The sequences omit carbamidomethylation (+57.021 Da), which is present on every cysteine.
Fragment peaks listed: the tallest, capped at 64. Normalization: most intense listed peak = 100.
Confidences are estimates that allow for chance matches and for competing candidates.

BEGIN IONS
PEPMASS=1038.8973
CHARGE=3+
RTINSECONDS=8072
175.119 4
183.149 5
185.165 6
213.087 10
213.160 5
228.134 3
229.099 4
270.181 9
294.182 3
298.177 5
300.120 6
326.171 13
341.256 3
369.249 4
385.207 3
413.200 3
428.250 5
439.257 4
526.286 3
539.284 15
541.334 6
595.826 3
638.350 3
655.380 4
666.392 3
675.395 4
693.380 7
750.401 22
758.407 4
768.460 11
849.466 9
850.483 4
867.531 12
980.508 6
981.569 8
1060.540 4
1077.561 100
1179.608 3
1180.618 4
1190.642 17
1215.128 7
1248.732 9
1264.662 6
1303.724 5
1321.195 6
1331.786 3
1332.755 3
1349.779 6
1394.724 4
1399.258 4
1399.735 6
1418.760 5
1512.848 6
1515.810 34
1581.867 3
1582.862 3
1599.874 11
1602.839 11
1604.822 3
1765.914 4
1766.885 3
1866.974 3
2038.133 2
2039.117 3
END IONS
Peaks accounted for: 175.12 = y1 +R | 693.38 = y6 | 750.40 = y7 +G | 849.47 = y8 +V | 980.51 = y9 +M | 1077.56 = y10 +P | 539.28 = y10++ | 1190.64 = y11 +L | 595.83 = y11++ | 1303.72 = y12 +I | 1418.76 = y13 +D | 1515.81 = y14 +P | 758.41 = y14++ | 1602.84 = y15 +S | 1765.91 = y16 +Y | 428.25 = b4 | 541.33 = b5 +I | 655.38 = b6 +N | 768.46 = b7 +I | 867.53 = b8 +V | 981.57 = b9 +N | 1248.73 = b12 +GPI | 1349.78 = b13 +T | 675.40 = b13++ | 1512.85 = b14 +Y | 1599.87 = b15 +S | 2038.13 = b19 | 1060.54 = y10-NH3 | 638.35 = b6-NH3 | 1332.76 = b13-NH3 | 666.39 = b13-H2O++ | 1581.87 = b15-H2O | 1582.86 = b15-NH3 | 185.17 = internal-IV-CO | 213.09 = internal-PD | 213.16 = internal-IV | 228.13 = internal-IN | 229.10 = internal-PM | 300.12 = internal-SPD | 326.17 = internal-PDI | 413.20 = internal-SPDI | 439.26 = internal-PDIL
Peptide: KADIINIVNGPITYSPDILPMVGPHQGVR (prob. 99%)
Elemental formula: C140H228N38O40S | Monoisotopic mass: 3113.6696 Da | Precursor mass error: +0.2 ppm | Share of listed intensity explained: 81% | Bonds covered: 19 of 28 | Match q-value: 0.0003 | Protein: Dimethylglycine dehydrogenase, mitochondrial (Dmgdh, Q63342) | Protein positions: 354-382 | Organism: Rattus norvegicus | Precursor neutral mass: 3113.670 Da

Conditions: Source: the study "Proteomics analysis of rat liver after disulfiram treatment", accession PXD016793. Organism: Rattus norvegicus. The sample: strain: Sprague-Dawley; material: liver; treatment: none (standard diet alone); dose: 0 mg/kg body weight; medium: standard diet; time: 12 weeks. Digest: trypsin. Measured on Q Exactive (HCD).